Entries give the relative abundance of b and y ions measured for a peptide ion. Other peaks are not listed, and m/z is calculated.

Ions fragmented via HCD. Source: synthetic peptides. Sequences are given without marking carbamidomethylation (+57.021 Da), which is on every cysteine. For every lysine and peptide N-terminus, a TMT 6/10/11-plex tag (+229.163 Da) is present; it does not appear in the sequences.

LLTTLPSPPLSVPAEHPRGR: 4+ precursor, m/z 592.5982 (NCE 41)
<pre>
175.119 330 "y1"
232.140 100 "y2"
311.680 240 "y5++"
343.254 689 "b1"
411.720 40 "y7++"
439.246 200 "y12+++"
456.338 480 "b2"
460.246 999 "y8++"
471.597 280 "y13+++"
485.294 190 "y4"
509.781 190 "y9++"
553.297 829 "y10++"
557.386 609 "b3"
609.839 559 "y11++"
658.365 919 "y12++"
706.891 549 "y13++"
750.408 150 "y14++"
771.518 519 "b5"
798.934 160 "y15++"
919.486 490 "y8"
955.603 80 "b7"
1018.554 70 "y9"
1105.586 100 "y10"
</pre>

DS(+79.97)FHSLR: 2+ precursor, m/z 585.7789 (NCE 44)
<pre>
175.119 999 "y1"
288.203 170 "y2"
345.197 460 "b1"
375.235 150 "y3"
398.665 40 "b4++"
512.294 150 "y4"
659.362 110 "y5"
</pre>

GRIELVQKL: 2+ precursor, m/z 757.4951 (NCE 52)
<pre>
287.192 652 "b1"
343.213 174 "b4++"
443.293 999 "b2"
489.360 174 "y2"
556.377 174 "b3"
617.418 130 "y3"
685.419 739 "b4"
716.487 130 "y4"
798.503 130 "b5"
897.572 130 "b6"
1025.630 87 "b7"
</pre>

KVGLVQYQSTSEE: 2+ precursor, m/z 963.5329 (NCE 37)
<pre>
148.060 50 "y1"
277.103 30 "y2"
364.135 50 "y3"
542.368 999 "b6++"
587.428 400 "b1"
623.900 290 "b7++"
686.497 130 "b2"
687.929 300 "b8++"
731.445 100 "b9++"
743.518 230 "b3"
856.602 340 "b4"
955.670 290 "b5"
1083.729 240 "b6"
1246.792 60 "b7"
</pre>

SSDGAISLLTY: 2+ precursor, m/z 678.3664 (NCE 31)
<pre>
182.081 326 "y1"
283.129 402 "y2"
317.202 43 "b1"
519.261 163 "b3"
576.283 119 "b4"
647.320 901 "b5"
760.404 586 "b6"
847.436 999 "b7"
960.520 945 "b8"
1073.604 445 "b9"
</pre>

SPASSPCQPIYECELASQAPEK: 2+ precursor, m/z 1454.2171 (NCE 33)
<pre>
317.202 255 "b1"
376.276 276 "y1"
485.292 106 "b3"
572.324 213 "b4"
602.371 999 "y3"
659.356 425 "b5"
673.408 383 "y4"
801.467 106 "y5"
888.499 255 "y6"
916.440 85 "b7"
959.536 128 "y7"
1044.498 298 "b8"
1072.620 85 "y8"
1125.043 42 "y17++"
1201.663 42 "y9"
1254.635 85 "b10"
1296.120 42 "y21++"
1361.693 85 "y10"
1417.698 42 "b11"
1490.736 42 "y11"
1546.741 42 "b12"
1653.799 42 "y12"
1863.936 21 "y14"
</pre>

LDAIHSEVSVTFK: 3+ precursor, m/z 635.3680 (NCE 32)
<pre>
343.254 38 "b1"
376.276 384 "y1"
390.234 500 "b5++"
433.750 410 "b6++"
458.281 102 "b2"
498.272 999 "b7++"
523.344 371 "y2"
529.318 179 "b3"
547.806 397 "b8++"
591.322 295 "b9++"
624.392 833 "y3"
631.851 166 "y9++"
642.402 679 "b4"
723.460 282 "y4"
779.461 141 "b5"
810.492 768 "y5"
866.493 51 "b6"
909.561 230 "y6"
1038.603 102 "y7"
1125.635 166 "y8"
</pre>

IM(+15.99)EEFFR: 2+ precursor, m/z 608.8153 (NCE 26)
<pre>
175.119 999 "y1"
322.187 120 "y2"
343.254 609 "b1"
469.256 849 "y3"
490.290 150 "b2"
598.298 589 "y4"
619.332 470 "b3"
727.341 170 "y5"
748.375 809 "b4"
874.376 330 "y6"
895.443 779 "b5"
1042.512 539 "b6"
</pre>

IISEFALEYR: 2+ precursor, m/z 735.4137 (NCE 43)
<pre>
175.119 609 "y1"
338.182 999 "y2"
343.254 789 "b1"
456.338 290 "b2"
543.370 230 "b3"
672.413 659 "b4"
798.414 210 "y6"
819.481 400 "b5"
890.518 440 "b6"
927.457 110 "y7"
1003.603 150 "b7"
1014.489 190 "y8"
1127.573 210 "y9"
1132.645 60 "b8"
</pre>

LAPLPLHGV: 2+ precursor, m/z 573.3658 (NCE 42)
<pre>
175.108 10 "y2"
312.167 480 "y3"
343.254 410 "b1"
414.291 939 "b2"
425.251 10 "y4"
486.316 10 "b7++"
511.344 160 "b3"
514.826 10 "b8++"
522.303 50 "y5"
624.428 999 "b4"
721.481 60 "b5"
834.565 200 "b6"
</pre>